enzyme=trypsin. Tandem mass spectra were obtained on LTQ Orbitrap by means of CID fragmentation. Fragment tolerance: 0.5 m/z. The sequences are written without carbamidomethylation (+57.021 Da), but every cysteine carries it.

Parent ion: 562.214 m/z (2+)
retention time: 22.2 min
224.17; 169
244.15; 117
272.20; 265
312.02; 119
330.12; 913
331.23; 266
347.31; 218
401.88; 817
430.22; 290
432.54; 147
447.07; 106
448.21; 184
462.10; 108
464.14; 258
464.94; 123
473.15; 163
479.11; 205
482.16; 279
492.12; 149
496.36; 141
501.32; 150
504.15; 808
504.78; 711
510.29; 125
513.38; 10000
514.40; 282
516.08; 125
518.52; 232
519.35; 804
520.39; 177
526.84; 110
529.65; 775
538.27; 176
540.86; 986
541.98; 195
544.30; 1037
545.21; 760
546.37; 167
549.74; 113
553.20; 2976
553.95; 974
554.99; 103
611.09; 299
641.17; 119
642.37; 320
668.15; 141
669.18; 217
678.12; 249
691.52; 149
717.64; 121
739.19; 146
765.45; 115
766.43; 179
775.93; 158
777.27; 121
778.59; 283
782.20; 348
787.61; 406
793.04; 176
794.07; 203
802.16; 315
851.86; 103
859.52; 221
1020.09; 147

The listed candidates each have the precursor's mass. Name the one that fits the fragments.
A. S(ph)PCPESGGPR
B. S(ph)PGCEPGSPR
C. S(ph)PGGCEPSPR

B, which is S(ph)PGCEPGSPR. Series b and y, matched ions: 6 for A, 12 for B and 9 for C.

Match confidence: almost certain
Assignments: b3-H3PO4 at 224.17, y2 at 272.20, y7 2+ at 401.88, y8 2+ at 430.22, b4-H2O at 464.14, b4 at 482.16, prec-H2O 2+ at 553.20, prec-NH3 2+ at 553.95, b5 at 611.09, y6 at 642.37, y8 at 859.52